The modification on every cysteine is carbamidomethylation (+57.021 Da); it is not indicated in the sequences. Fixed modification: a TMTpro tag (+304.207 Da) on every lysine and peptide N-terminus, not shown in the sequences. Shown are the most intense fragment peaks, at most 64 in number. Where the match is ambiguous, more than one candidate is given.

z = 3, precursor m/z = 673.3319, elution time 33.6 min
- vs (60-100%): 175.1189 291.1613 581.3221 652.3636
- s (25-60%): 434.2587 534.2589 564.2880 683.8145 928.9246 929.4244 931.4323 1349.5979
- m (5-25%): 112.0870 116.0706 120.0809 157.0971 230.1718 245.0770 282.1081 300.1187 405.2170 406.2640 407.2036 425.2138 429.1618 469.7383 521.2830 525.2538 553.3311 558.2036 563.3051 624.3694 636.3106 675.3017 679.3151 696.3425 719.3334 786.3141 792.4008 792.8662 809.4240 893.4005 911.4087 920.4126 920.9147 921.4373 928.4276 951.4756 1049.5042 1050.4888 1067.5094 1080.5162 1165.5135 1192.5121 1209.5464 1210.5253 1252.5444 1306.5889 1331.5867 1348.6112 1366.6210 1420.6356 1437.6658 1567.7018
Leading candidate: EFAPSDEELDSYRR
ID confidence: 0.99
Runners-up: none close
Modified residues: only the fixed ones
Elemental formula: C81[13C]7H133N21[15N]2O31
Calculated mass: 2016.9713 Da
Precursor error: +1.3 ppm
Explained intensity: 78%
Bonds covered: 9 of 13
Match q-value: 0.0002
Source protein: Sperm-associated antigen 7 (SPAG7, O75391)
Protein positions: 110-123
Protein's organism: Homo sapiens
Residues whose order the peaks leave open: P4-D6, S11-R13
Identified fragments:
* 112.0870 = Imm-R-NH3
* 120.0809 = Imm-F
* 175.1189 = y1
* 245.0770 = internal-DE
* 282.1081 = internal-PSD-H2O
* 291.1613 = y4++
* 300.1187 = internal-PSD
* 405.2170 = y6++
* 406.2640 = a1
* 407.2036 = internal-SYR
* 429.1618 = internal-PSDE
* 434.2587 = b1
* 469.7383 = y7++
* 525.2538 = y8-H2O++
* 534.2589 = y8++
* 553.3311 = a2
* 558.2036 = internal-PSDEE
* 563.3051 = y4-H2O
* 564.2880 = y4-NH3
* 581.3221 = b2
* 624.3694 = a3
* 652.3636 = b3
* 675.3017 = y11-NH3++
* 679.3151 = y5-NH3
* 683.8145 = y11++
* 696.3425 = y5
* 719.3334 = y12++
* 792.4008 = y6-NH3
* 792.8662 = y13++
* 809.4240 = y6
* 921.4373 = y7-NH3
* 951.4756 = b6
* 1049.5042 = y8-H2O
* 1050.4888 = y8-NH3
* 1067.5094 = y8
* 1080.5162 = b7
* 1165.5135 = y9-NH3
* 1252.5444 = y10-NH3
* 1348.6112 = y11-H2O
* 1349.5979 = y11-NH3
* 1366.6210 = y11
* 1420.6356 = y12-NH3
* 1437.6658 = b10
* 1567.7018 = y13-NH3

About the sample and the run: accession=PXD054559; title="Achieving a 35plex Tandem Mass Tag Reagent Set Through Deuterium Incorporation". The origin of the sample is Homo sapiens. Cleaved with trypsin. Fragmentation technique: HCD.